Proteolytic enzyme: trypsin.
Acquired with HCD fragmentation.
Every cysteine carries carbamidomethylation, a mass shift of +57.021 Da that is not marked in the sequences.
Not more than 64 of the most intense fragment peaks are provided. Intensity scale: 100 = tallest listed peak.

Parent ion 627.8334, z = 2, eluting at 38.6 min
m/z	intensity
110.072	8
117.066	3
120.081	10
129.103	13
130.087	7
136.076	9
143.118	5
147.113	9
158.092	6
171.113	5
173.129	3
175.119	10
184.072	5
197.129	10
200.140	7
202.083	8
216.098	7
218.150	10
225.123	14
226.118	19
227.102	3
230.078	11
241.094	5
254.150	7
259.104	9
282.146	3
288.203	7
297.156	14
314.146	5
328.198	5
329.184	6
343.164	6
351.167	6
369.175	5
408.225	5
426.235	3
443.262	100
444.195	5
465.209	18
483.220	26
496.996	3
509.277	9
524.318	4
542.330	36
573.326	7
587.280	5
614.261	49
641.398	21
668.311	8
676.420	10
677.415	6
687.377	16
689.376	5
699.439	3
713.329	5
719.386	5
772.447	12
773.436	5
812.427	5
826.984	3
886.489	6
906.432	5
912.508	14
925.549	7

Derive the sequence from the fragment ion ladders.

Since the precursor at m/z 627.8334 has charge 2+, its neutral mass is 1253.652 Da.

y ladder (C-terminus first), start = water + proton (19.018):
y1 147.113: +128.095 = K
y2 218.150: +71.037 = A
y4 443.262: +225.112 = a mass that would fit P + Q
y5 542.330: +99.068 = V
y6 641.398: +99.068 = V
y7 772.447: +131.049 = M
y8 886.489: +114.042 = N
The last y ion falls 368.17 short of MH+, which corresponds to residues not identified by this step

b ladder, read from the N-terminal end, beginning with a proton (1.007):
b? 225.123: +224.116 = residues not identified by this step
b? 282.146: +57.023 = G
b? 369.175: +87.029 = S
b? 483.220: +114.045 = N
b? 614.261: +131.041 = M
b? 713.329: +99.068 = V

The steps fix <gap 224.116>GSNMVV<gap 225.112>AK, where a mass stands for residues that they leave open.

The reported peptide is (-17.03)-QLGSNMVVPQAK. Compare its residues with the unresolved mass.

The gap of 224.116 is (-17.03)-QL, calculated 224.116.
The gap of 225.112 is PQ, calculated 225.111.
The whole peptide comes to 1253.644 Da, against 1253.652 measured.

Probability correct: 0.90
Matched peaks:
- y(1), 147.113
- y(2), 218.150
- y(4), 443.262
- y(5), 542.330
- y(6), 641.398
- y(7), 772.447
- y(8), 886.489
- b(2), 225.123
- b(3), 282.146
- b(4), 369.175
- b(5), 483.220
- b(6), 614.261
- b(7), 713.329
- y(1)-18, 129.103
- y(1)-17, 130.087
- y(2)-18, 200.140
- y(3)-18, 328.198
- y(3)-17, 329.184
- y(4)-17, 426.235
- b(4)-18, 351.167
- b(5)-18, 465.209
- a(2), 197.129
- a(3), 254.150
- internal LG-28, 143.118
- internal LG, 171.113
- internal SN-18, 184.072
- internal SN, 202.083
- internal PQ, 226.118
- internal GSN-18, 241.094
- internal GSN, 259.104
- internal PQA, 297.156